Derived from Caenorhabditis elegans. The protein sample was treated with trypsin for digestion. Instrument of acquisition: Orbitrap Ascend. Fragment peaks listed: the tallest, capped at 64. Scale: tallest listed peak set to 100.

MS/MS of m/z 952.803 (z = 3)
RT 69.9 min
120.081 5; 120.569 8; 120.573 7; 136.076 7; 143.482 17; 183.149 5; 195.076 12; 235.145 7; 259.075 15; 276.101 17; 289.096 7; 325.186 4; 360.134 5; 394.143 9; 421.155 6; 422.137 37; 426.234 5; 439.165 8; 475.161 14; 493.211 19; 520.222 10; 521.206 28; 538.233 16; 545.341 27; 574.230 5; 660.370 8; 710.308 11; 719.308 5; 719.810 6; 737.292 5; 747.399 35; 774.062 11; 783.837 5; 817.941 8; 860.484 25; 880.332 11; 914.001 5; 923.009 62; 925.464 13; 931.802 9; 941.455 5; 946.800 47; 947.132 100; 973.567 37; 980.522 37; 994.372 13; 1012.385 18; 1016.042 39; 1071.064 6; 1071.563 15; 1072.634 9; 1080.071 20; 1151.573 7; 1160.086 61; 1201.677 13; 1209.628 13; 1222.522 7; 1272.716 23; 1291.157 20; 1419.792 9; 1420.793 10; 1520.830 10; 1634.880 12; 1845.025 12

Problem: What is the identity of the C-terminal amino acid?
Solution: K, lysine.

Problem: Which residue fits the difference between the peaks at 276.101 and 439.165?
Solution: A gap of 163.064 fits tyrosine (Y), residue mass 163.063.

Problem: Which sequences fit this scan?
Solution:
- QM(ox)YVC(cam)QADPINTFAEVLISDLREK, probability 99%

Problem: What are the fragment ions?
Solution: 947.132 prec-NH3^3+ | 923.009 y16^2+ | 1160.086 y20^2+ | 946.800 prec-H2O^3+ | 1016.042 y18^2+ | 422.137 b3-NH3 | 973.567 y8 | 980.522 y17^2+ | 747.399 y6 | 521.206 b4-NH3 | 545.341 y4 | 860.484 y7 | 1272.716 y11 | 1080.071 y19^2+ | 1291.157 y22^2+ | 1012.385 b8 | 276.101 b2 | 538.233 b4 | 259.075 b2-NH3 | 1071.563 y19-NH3^2+ | 475.161 int. C(cam)QAD | 994.372 b8-H2O | 1201.677 y10 | 1209.628 y21^2+ | 1634.880 y14 | 1845.025 y16 | 880.332 b7-NH3 | 1520.830 y13 | 1420.793 y12 M+1 | 520.222 b4-H2O | 1072.634 y9 | 1419.792 y12 | 439.165 b3 | 817.941 y14^2+ | 660.370 y5 | 136.076 immonium Y | 1151.573 y20-NH3^2+ | 289.096 int. C(cam)Q | 1222.522 b10 | 1071.064 y19-H2O^2+ | 421.155 b3-H2O | 120.081 immonium F | 360.134 int. C(cam)QA | 914.001 y16-H2O^2+ | 426.234 int. PINT | 325.186 int. PIN